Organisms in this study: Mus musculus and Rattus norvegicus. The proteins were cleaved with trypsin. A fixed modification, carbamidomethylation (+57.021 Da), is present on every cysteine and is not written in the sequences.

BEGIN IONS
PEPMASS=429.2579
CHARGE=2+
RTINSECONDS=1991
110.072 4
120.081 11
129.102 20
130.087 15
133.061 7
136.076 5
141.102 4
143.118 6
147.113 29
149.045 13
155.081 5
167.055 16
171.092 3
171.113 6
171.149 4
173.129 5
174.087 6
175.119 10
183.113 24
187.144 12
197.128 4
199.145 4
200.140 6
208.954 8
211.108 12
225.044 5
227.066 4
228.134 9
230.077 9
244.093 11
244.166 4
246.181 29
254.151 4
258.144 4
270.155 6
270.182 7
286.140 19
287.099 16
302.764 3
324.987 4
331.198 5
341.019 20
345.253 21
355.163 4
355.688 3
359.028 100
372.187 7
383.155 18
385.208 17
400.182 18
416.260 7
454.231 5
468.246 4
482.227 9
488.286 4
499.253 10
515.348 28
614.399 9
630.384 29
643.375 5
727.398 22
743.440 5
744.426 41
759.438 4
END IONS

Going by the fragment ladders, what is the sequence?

With m/z 429.2579 and charge 2+, the precursor has a neutral mass of 856.501 Da.

Take water plus a proton (19.018) as the start and read the y series from the C-terminus:
y1 147.113: +128.095 = K
y2 246.181: +99.068 = V
y3 345.253: +99.072 = V
y5 515.348: +170.095 = a gap that fits A + V, or G + L/I (order open)
y6 630.384: +115.036 = D
y7 744.426: +114.042 = N
Mass difference, last y ion to MH+: 113.08 = L/I

The b series goes from the N-terminus, and its starting value is a proton (1.007):
b2 228.134: +227.127 = a gap that fits A + R, or L/I + N, or Q + V (order open)
b4 400.182: +172.048 = a gap that fits D + G (order open)

b 400.182 plus y 515.348 differs from the neutral mass plus two protons by 57.01 = G
b 400.182 plus y 345.253 differs from the neutral mass plus two protons by 113.08 = L/I

Calculated mass 856.502 Da; matched peptide LNDGIVVK. The ladders do not distinguish L from I.

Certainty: near certain
Assigned peaks: {"y1-H2O+": 129.102, "y1-NH3+": 130.087, "y1+": 147.113, "a2+": 200.140, "b2-NH3+": 211.108, "b2+": 228.134, "y2+": 246.181, "int(GIV)": 270.182, "int(DGI)": 286.140, "int(NDG)": 287.099, "y3+": 345.253, "a4+": 372.187, "b4-NH3+": 383.155, "int(DGIV)": 385.208, "b4+": 400.182, "y5+": 515.348, "y6+": 630.384, "y7-NH3+": 727.398, "y7+": 744.426}